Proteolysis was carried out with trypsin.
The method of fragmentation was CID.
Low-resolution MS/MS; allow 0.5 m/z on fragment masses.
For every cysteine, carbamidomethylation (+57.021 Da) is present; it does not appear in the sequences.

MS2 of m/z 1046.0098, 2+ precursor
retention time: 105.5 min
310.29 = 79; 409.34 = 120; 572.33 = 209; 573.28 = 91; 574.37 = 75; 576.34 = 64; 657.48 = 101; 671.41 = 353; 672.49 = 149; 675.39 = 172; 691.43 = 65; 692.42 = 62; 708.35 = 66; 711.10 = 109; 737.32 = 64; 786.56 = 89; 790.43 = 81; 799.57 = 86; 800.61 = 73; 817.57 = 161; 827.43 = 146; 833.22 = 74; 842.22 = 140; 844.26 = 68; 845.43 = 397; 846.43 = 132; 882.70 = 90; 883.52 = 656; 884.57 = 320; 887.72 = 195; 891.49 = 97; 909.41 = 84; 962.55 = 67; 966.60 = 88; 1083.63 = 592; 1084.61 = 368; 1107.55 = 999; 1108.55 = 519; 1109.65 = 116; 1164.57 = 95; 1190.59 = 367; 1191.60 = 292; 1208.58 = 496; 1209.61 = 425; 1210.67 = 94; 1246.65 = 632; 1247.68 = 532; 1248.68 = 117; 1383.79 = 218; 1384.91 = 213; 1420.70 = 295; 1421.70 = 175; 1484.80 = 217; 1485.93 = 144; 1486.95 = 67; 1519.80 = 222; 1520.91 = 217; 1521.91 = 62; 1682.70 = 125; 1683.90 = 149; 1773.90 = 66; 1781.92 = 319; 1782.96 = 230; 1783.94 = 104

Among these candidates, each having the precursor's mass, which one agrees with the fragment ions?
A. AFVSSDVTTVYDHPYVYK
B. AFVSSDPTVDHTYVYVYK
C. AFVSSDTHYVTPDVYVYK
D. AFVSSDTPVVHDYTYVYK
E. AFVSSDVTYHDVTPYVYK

The answer is C. Matched ions (b and y): 14 for A, 16 for B, 26 for C, 16 for D and 14 for E.

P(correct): 99%
Peak assignments: 310.29 is y2, 409.34 is y3, 572.33 is y4, 573.28 is y4 isotope, 671.41 is y5, 672.49 is y5 isotope, 691.43 is b7-NH3, 708.35 is b7, 711.10 is b13 2+, 786.56 is y6, 827.43 is b8-H2O, 842.22 is b15 2+, 844.26 is y14 2+, 845.43 is b8, 846.43 is b8 isotope, 883.52 is y7, 884.57 is y7 isotope, 887.72 is y15 2+, 891.49 is b16 2+, 966.60 is y8-H2O, 1083.63 is y9, 1084.61 is y9 isotope, 1107.55 is b10, 1108.55 is b10 isotope, 1190.59 is b11-H2O, 1191.60 is b11-H2O isotope, 1208.58 is b11, 1209.61 is b11 isotope, 1246.65 is y10, 1247.68 is y10 isotope, 1383.79 is y11, 1384.91 is y11 isotope, 1420.70 is b13, 1421.70 is b13 isotope, 1484.80 is y12, 1485.93 is y12 isotope, 1519.80 is b14, 1520.91 is b14 isotope, 1682.70 is b15, 1773.90 is y15, 1781.92 is b16, 1782.96 is b16 isotope